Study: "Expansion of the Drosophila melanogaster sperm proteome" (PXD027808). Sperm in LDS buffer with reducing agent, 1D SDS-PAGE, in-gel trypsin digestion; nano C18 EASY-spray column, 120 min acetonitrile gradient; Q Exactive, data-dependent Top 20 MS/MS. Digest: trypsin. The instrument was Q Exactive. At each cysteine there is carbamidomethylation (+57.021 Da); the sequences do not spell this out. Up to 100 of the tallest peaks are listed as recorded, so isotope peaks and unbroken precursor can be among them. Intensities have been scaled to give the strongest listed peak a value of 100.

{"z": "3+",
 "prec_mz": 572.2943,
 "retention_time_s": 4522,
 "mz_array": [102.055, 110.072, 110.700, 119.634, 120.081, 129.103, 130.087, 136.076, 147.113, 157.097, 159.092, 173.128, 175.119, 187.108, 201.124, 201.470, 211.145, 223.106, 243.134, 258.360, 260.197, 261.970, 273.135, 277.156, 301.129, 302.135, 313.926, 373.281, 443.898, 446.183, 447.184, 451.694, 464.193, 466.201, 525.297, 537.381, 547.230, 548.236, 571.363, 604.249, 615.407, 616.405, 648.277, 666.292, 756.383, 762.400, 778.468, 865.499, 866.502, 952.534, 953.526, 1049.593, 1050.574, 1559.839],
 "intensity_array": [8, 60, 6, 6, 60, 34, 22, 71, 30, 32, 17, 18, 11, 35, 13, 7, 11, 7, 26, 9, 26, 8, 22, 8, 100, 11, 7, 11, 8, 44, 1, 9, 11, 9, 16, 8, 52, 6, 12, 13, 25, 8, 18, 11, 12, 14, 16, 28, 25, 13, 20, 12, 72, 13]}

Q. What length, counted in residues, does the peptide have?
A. Number of residues: 14.

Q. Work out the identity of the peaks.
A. Imm-E (102.055) | Imm-H (110.072) | y1-H2O (129.103) | y1-NH3 (130.087) | Imm-Y (136.076) | y1 (147.113) | internal-LE (243.134) | y2 (260.197) | a2 (273.135) | internal-YL (277.156) | b2 (301.129) | b2 isotope (302.135) | y3 (373.281) | b3-H2O (446.183) | b3-H2O isotope (447.184) | b3 (464.193) | y9²⁺ (525.297) | b4-H2O (547.230) | b4-H2O isotope (548.236) | y5 (615.407) | y5 isotope (616.405) | b5-H2O (648.277) | b5 (666.292) | y6 (778.468) | y7 (865.499) | y7 isotope (866.502) | y8 (952.534) | y9 (1049.593)

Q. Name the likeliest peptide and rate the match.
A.
* HYYTTPSSYLELLK | confident

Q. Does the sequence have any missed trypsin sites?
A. No, none.

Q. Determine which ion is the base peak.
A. Peak at m/z 301.129, assigned b2: the first 2 residues (HY), charge 1+.

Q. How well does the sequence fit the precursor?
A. Computed m/z 572.2944, giving -0.2 ppm error.